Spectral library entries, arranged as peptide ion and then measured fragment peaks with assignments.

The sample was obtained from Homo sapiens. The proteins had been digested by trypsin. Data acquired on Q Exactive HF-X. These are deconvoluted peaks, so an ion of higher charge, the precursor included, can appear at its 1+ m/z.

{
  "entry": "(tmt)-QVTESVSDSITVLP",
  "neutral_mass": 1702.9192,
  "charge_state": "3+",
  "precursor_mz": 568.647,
  "masses": [230.171, 116.071, 756.411, 774.422, 687.390, 457.299, 358.230, 558.347, 1233.757, 1039.724, 1136.776, 758.547, 175.120, 1592.902, 110.072, 1049.634, 120.081, 1333.801, 855.481, 1420.833, 563.305, 540.336, 662.372, 1161.716, 1075.551, 173.129, 284.160, 434.261, 376.277, 472.341, 377.240, 1574.874, 201.124, 1144.568, 290.099, 171.113, 272.089, 173.150, 659.396, 102.055, 159.092, 229.156, 399.189, 1163.587, 329.236, 136.076, 203.067, 171.077, 155.126, 874.495, 396.770, 158.137, 186.154, 156.124, 873.492, 188.160, 197.129, 284.122, 343.255, 176.160, 1308.704, 429.304, 768.444, 300.121, 187.108, 486.221, 159.113, 943.674, 515.353, 746.428, 960.522, 1032.607, 385.173, 199.072, 1436.771, 143.118, 349.245, 258.106, 468.211, 386.261, 157.134, 155.119, 215.140, 876.468, 158.130, 248.182, 456.340, 662.418, 1280.709, 101.071, 409.293, 202.083, 270.146, 195.113, 242.115, 313.245, 185.057, 172.072, 381.179, 945.496],
  "heights": [100, 90, 51, 41, 38, 38, 36, 31, 30, 30, 27, 27, 26, 23, 21, 21, 19, 17, 17, 16, 16, 16, 15, 15, 15, 15, 13, 13, 13, 12, 11, 11, 11, 11, 10, 10, 10, 10, 10, 10, 9, 9, 9, 9, 8, 8, 8, 8, 8, 8, 7, 7, 7, 7, 7, 6, 6, 6, 6, 6, 6, 6, 6, 6, 5, 5, 5, 5, 5, 5, 5, 5, 5, 5, 5, 5, 5, 5, 5, 5, 4, 4, 4, 4, 4, 4, 4, 4, 4, 4, 4, 4, 4, 4, 4, 4, 4, 4, 4, 4],
  "annotation": ["intact tag", "y1+", "b5-H2O+", "b5+", "b4+", "b2+", "b1+", "b3+", "", "", "", "", "", "", "", "", "", "", "b6-H2O+", "", "", "b3-H2O+", "", "", "b8+", "", "", "", "", "", "", "", "", "b9-H2O+", "internal SDS", "", "internal SDS-H2O", "", "a4+", "imm E", "", "y2+", "", "", "", "", "", "", "", "", "", "", "", "", "b6+", "", "", "", "", "", "", "a2+", "", "", "", "", "", "", "", "a5+", "b7+", "", "", "", "", "", "", "", "", "", "", "", "", "", "", "", "", "", "", "imm Q", "", "", "", "", "", "", "", "", "", ""]
}
Probability: 0.99

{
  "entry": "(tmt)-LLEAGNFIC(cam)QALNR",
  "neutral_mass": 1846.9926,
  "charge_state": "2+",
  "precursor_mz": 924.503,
  "masses": [230.171, 497.285, 343.255, 175.119, 315.260, 1849.009, 1691.879, 120.081, 1311.821, 472.298, 585.384, 480.257, 110.072, 571.367, 456.340, 827.484, 188.160, 1506.758, 1041.710, 1263.627, 173.150, 226.119, 136.076, 341.183, 1393.675, 340.199, 383.206, 186.153, 974.554, 176.160, 272.136, 360.135, 400.235, 248.182, 101.071, 437.252, 684.451, 158.093, 289.097, 1696.018, 376.277, 133.043, 1193.596, 175.157, 112.087, 323.174, 1087.637, 1632.871, 557.387, 479.274, 201.124, 386.261, 886.593, 313.245, 270.111, 115.087, 155.126, 158.137, 102.055, 116.071, 212.104, 537.316, 255.147, 428.344, 156.124, 1481.922, 444.302, 713.442, 1014.717, 761.374, 641.420, 229.168, 159.092, 255.111, 183.150, 178.065, 158.130, 946.558, 289.163, 1619.839, 229.119, 104.053, 243.135, 585.868, 701.478, 1673.854, 366.178, 195.113, 215.140, 157.134, 1831.981, 155.082, 286.152, 183.113, 243.146, 601.343, 1021.527, 244.130, 227.103, 187.108],
  "heights": [100, 83, 32, 24, 22, 17, 15, 14, 14, 11, 10, 10, 9, 9, 8, 7, 7, 7, 7, 6, 6, 6, 6, 5, 5, 5, 5, 5, 5, 5, 5, 5, 5, 4, 4, 4, 4, 4, 4, 4, 4, 4, 4, 3, 3, 3, 3, 3, 3, 3, 3, 3, 3, 3, 3, 3, 2, 2, 2, 2, 2, 2, 2, 2, 2, 2, 2, 2, 2, 2, 2, 2, 2, 2, 2, 2, 2, 2, 2, 2, 2, 2, 2, 2, 2, 2, 2, 2, 2, 2, 2, 2, 2, 1, 1, 1, 1, 1, 1, 1],
  "annotation": ["intact tag", "", "b1+", "y1+", "a1+", "", "", "imm F", "", "", "b3+", "", "", "", "b2+", "b6+", "", "", "", "y11+", "", "", "", "", "", "", "", "", "b7+", "", "y2-NH3+", "internal C(cam)QA", "", "", "imm Q", "", "", "y1-NH3+", "", "", "", "imm C(cam)", "", "", "imm R-NH3", "", "b8+", "", "a3+", "", "", "", "", "", "", "", "", "", "imm E", "", "", "", "", "a2+", "", "", "", "b5+", "", "y6+", "", "", "", "", "", "", "", "a7+", "y2+", "", "", "", "", "", "", "", "", "", "", "", "", "", "", "", "", "y5+", "y8+", "", "", ""]
}
Probability: 0.99

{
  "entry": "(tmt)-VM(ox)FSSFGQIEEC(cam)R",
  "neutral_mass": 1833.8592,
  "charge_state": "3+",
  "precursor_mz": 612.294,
  "masses": [230.171, 120.081, 110.072, 136.076, 685.502, 248.181, 442.324, 376.277, 175.119, 476.275, 593.236, 155.082, 329.240, 335.150, 579.383, 706.320, 143.118, 1376.798, 1111.727, 891.401, 797.408, 623.343, 464.193, 487.309, 520.848, 779.398, 133.043, 159.092, 102.055, 318.124, 186.088, 101.071, 158.093, 2292.320, 254.151, 315.260, 1523.865, 301.245, 246.128, 733.457, 710.375, 207.113, 173.150, 550.341, 197.129, 201.087, 646.377, 412.276, 171.113, 186.153, 559.294, 733.411, 551.388, 188.160, 692.366, 223.108, 939.642, 463.309, 258.091, 176.160, 414.329, 238.641, 124.087, 574.341, 715.399, 595.351, 313.245, 911.645, 214.119, 228.135, 300.156, 1239.733, 215.140, 1022.678, 531.352, 386.261, 1636.948, 330.271, 112.087, 559.345, 338.081, 155.126, 503.304, 115.087, 195.077, 835.408, 226.156, 213.087, 156.124, 159.113, 103.054, 157.098, 473.331, 229.167, 214.017, 840.572, 504.336, 705.414, 157.061, 175.157],
  "heights": [100, 84, 44, 34, 26, 26, 25, 22, 21, 20, 20, 18, 17, 16, 15, 13, 11, 11, 10, 10, 10, 10, 9, 9, 9, 9, 9, 9, 9, 8, 8, 8, 8, 8, 8, 8, 7, 7, 7, 7, 7, 7, 6, 6, 6, 6, 6, 6, 5, 5, 5, 5, 5, 5, 5, 5, 5, 5, 5, 5, 5, 5, 5, 4, 4, 4, 4, 4, 4, 4, 4, 4, 4, 4, 4, 4, 4, 4, 4, 4, 4, 4, 4, 4, 4, 4, 4, 4, 3, 3, 3, 3, 3, 3, 3, 3, 3, 3, 3, 3],
  "annotation": ["intact tag", "imm F", "", "", "", "", "", "", "y1+", "b2+", "y4+", "", "b1+", "y2+", "", "y5+", "", "", "", "y7+", "b5+", "b3+", "y3+", "", "", "b5-H2O+", "imm C(cam)", "", "imm E", "y2-NH3+", "", "imm Q", "y1-NH3+", "", "", "", "", "a1+", "", "", "b4+", "", "", "", "", "", "b4-CH4SO+", "b2-CH4SO+", "", "", "", "b5-CH4SO+", "", "", "b4-H2O+", "", "", "", "", "", "", "", "", "", "", "a3+", "", "", "", "", "", "", "", "", "", "", "", "", "imm R-NH3", "b3-CH4SO+", "", "", "", "", "", "", "", "", "", "", "", "", "", "", "", "", "", "", "", ""]
}
Probability: 0.99

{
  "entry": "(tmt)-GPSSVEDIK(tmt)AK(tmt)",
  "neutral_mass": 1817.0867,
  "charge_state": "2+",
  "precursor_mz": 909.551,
  "masses": [1818.101, 1660.974, 230.171, 917.657, 901.449, 1663.981, 1531.912, 287.192, 376.277, 1371.793, 1800.089, 804.573, 447.314, 1588.934, 1642.955, 1032.684, 1442.830, 1659.973, 558.310, 1161.727, 1460.843, 786.421, 1645.960, 1214.665, 1014.532, 259.197, 1347.828, 629.384, 1343.797, 156.123, 657.379, 471.277, 158.136, 173.150, 155.126, 632.395, 760.530, 1260.797, 1285.702, 176.160, 188.160],
  "heights": [100, 22, 19, 12, 10, 9, 6, 5, 5, 5, 5, 4, 4, 4, 3, 3, 3, 3, 3, 3, 2, 2, 2, 2, 2, 2, 2, 1, 1, 1, 1, 1, 1, 1, 1, 1, 1, 1, 1, 1, 1],
  "annotation": ["p+", "", "intact tag", "y4+", "b7+", "", "y10+", "b1+", "y1+", "b9+", "", "y3+", "y2+", "", "", "y5+", "b10+", "", "b4+", "y6+", "", "b6+", "", "", "b8+", "a1+", "y8+", "a5+", "a9+", "", "b5+", "b3+", "", "", "", "", "", "y7+", "", "", ""]
}
Probability: 0.99